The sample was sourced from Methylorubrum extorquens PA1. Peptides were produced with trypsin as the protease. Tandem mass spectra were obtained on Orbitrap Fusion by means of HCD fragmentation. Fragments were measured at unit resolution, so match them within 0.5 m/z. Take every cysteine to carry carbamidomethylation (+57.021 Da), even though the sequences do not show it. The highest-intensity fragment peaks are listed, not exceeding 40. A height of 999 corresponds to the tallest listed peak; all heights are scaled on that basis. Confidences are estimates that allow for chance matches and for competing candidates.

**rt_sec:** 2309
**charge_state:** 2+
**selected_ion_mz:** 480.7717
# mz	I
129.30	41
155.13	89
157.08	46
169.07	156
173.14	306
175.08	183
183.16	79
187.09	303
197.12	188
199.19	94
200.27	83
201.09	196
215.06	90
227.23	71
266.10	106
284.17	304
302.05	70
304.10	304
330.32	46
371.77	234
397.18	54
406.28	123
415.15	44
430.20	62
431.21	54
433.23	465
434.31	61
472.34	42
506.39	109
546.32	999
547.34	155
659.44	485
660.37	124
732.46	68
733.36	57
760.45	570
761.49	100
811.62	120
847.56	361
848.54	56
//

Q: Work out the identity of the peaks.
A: y4 at 546.32 | y6 at 760.45 | y5 at 659.44 | y3 at 433.23 | y7 at 847.56 | a2 at 173.14 | b3-H2O at 284.17 | y2 at 304.10 | y6-H2O^2 at 371.77 | b2 at 201.09 | y1 at 175.08 | y4 iso1 at 547.34 | y5 iso1 at 660.37 | y6 iso1 at 761.49 | b2-H2O at 183.16 | b3 at 302.05 | y3 iso1 at 434.31 | y7 iso1 at 848.54 | b4-H2O at 397.18 | y5^2 at 330.32 | y1-H2O at 157.08

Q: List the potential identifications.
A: LSTLIEER
Certainty: 0.99